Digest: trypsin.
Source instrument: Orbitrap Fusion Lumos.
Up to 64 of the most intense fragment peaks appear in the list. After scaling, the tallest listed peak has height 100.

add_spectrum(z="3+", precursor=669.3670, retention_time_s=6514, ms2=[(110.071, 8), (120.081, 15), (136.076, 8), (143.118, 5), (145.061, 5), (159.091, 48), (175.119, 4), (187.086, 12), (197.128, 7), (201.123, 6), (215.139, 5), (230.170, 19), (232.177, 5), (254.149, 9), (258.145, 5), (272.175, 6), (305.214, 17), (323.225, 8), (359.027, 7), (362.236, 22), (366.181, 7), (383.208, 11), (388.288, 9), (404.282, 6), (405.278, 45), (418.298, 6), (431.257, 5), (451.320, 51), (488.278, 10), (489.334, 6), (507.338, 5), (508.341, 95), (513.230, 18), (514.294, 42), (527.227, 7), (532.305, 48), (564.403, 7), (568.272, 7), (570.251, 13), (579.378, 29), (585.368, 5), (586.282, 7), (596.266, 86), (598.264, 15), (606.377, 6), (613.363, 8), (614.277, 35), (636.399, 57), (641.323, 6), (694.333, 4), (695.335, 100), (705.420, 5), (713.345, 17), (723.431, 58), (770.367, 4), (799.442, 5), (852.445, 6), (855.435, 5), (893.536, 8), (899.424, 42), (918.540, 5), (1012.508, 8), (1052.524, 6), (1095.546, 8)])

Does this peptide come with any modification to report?
Yes, this peptide carries a TMTpro tag on the N-terminus, trioxidation on C2 and a TMTpro tag on K14.

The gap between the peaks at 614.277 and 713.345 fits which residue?
The gap amounts to 99.068; the matching residue is valine (V) at residue mass 99.068.

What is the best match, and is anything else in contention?
[TMTpro]-GC[Trioxidation]TVWLTGLSGAGK[TMTpro]
How sure: fairly confident

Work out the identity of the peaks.
451.320 (y1 +K[TMTpro]), 508.341 (y2 +G), 579.378 (y3 +A), 636.399 (y4 +G), 723.431 (y5 +S), 893.536 (y7 +GL), 362.236 (b1 +[TMTpro]-G), 513.230 (b2 +C[Trioxidation]), 614.277 (b3 +T), 713.345 (b4 +V), 899.424 (b5 +W), 1012.508 (b6 +L), 705.420 (y5-H2O), 596.266 (b3-H2O), 695.335 (b4-H2O), 1095.546 (b7-H2O), 586.282 (a3), 145.061 (internal SG), 197.128 (internal LT-H2O), 201.123 (internal TV), 215.139 (internal LT), 258.145 (internal GLS), 159.091 (imm(W)), 305.214 (cleaved tag)

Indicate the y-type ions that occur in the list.
y1, y2, y3, y4, y5 and y7.

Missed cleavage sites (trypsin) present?
Missed sites: 0.